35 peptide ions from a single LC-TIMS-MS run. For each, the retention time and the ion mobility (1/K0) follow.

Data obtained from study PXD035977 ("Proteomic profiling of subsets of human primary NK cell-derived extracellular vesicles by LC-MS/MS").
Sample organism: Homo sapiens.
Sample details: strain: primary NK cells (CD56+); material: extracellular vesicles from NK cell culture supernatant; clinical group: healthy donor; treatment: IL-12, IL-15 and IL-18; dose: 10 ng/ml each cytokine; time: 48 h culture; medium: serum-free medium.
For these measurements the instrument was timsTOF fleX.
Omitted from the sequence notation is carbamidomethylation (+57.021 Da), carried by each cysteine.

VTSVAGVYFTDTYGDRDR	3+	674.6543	26.3	0.887
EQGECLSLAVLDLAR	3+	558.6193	46.0	0.864
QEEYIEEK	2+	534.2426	9.7	0.866
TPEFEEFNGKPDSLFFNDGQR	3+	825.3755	37.3	0.925
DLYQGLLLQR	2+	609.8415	36.1	0.928
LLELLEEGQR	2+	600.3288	31.0	0.885
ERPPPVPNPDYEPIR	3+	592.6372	21.5	0.871
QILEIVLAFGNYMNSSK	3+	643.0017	58.4	0.951
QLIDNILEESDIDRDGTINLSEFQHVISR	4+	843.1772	53.2	1.057
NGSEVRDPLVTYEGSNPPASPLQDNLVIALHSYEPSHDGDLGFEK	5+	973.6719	46.4	1.111
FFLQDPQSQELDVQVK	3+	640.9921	36.7	0.865
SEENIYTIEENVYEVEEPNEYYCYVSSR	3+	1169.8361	48.0	1.152
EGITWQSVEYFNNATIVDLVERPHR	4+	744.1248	49.9	0.929
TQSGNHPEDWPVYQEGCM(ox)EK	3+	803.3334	17.7	0.910
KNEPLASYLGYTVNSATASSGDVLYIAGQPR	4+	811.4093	46.4	1.071
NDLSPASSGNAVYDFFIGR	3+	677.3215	48.7	0.911
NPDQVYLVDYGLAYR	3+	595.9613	38.0	0.877
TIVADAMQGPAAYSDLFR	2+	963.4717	45.1	1.154
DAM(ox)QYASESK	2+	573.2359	8.0	0.861
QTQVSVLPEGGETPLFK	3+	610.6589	35.7	0.897
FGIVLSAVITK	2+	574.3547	39.5	0.905
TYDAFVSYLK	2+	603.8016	32.9	0.941
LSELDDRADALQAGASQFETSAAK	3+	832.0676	29.4	0.956
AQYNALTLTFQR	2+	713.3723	30.8	0.991
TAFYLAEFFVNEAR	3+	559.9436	54.2	0.866
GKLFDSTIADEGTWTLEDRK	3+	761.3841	32.2	1.010
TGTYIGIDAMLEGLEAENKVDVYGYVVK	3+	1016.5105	55.9	1.078
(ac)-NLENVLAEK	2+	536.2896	29.5	0.895
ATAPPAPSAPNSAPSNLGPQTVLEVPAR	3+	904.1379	34.0	0.991
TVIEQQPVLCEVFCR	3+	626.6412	38.7	0.866
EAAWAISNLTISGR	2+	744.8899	35.7	1.004
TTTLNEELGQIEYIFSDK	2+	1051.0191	55.3	1.200
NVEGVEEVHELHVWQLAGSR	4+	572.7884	30.4	0.861
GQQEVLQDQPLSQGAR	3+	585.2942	18.9	0.857
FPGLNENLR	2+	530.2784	24.3	0.867